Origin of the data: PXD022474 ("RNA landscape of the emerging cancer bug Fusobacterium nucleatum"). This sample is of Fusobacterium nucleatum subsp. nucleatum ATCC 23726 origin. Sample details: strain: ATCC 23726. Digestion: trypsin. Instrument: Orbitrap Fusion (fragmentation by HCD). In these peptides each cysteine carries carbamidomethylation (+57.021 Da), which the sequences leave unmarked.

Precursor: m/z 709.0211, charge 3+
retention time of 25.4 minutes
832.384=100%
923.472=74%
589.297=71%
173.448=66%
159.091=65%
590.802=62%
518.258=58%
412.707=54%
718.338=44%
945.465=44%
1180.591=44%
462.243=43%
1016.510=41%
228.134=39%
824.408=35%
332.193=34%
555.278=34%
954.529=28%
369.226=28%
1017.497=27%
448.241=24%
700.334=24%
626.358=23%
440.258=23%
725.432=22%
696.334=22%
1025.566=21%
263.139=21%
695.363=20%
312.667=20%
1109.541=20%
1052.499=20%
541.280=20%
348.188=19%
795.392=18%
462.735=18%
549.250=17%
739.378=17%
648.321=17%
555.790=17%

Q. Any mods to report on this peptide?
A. No reportable modification.

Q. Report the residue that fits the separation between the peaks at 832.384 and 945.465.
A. The residue matching the gap of 113.081 is leucine or isoleucine (L/I), residue mass 113.084.

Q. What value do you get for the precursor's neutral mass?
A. 2124.041 Da [(m/z − 1.00728) × 3].

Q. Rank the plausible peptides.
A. KFGGPHAEVWALNEAGENAK, almost certain, 99%

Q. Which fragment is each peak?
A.
159.091 imm(W)
228.134 int(LN)
312.667 b6 2+
332.193 y3
348.188 b7 2+
412.707 b8 2+
462.243 b9 2+
518.258 y5
555.278 b10 2+
589.297 y6
590.802 b11 2+
695.363 b7
700.334 y7-H2O
718.338 y7
795.392 b15-H2O 2+
824.408 b8
832.384 y8
923.472 b9
945.465 y9
1016.510 y10
1109.541 b10
1180.591 b11

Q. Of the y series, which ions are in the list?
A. y3, y5, y6, y7, y8, y9 and y10.

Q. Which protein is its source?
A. Riboflavin biosynthesis protein RibD (ribD, D5RAX3), residues 48 to 67.